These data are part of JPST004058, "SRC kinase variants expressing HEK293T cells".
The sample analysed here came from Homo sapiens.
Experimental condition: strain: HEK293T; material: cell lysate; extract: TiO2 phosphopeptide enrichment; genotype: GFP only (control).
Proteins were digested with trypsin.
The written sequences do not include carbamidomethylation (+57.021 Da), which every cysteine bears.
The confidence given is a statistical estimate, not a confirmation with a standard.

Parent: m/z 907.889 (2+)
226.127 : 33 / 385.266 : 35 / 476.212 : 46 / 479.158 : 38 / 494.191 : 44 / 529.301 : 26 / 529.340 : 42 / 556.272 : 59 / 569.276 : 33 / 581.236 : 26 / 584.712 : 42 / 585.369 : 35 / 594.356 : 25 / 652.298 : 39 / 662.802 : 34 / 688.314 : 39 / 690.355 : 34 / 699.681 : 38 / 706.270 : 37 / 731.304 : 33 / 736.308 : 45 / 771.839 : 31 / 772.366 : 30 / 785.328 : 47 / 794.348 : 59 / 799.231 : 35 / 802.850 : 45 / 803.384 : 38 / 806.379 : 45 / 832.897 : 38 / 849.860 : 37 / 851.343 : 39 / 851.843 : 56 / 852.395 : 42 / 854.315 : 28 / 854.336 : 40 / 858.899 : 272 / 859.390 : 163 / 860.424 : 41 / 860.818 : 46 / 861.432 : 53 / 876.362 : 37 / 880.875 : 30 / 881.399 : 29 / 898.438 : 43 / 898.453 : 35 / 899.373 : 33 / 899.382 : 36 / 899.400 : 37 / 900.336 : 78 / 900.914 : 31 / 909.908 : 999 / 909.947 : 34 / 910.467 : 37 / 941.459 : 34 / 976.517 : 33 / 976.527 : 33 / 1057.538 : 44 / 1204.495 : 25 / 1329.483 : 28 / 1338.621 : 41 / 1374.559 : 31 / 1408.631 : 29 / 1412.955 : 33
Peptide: LPSSSSEMGS[+79.9663]QDGSPLR
Conf.: weak
Competing matches: LPSSSSEMGSQDGS[+79.9663]PLR [very weak]
Protein match: Glutathione hydrolase 7 (GGT7, Q9UJ14)
Organism: Homo sapiens
Assigned peaks (top candidate): 858.90 -> p-H3PO4++ | 851.84 -> y16++ isotope | 898.44 -> y9-H3PO4 | 851.34 -> y16++ | 688.31 -> b7 | 876.36 -> b9 | 899.37 -> p-NH3++ | 529.30 -> y5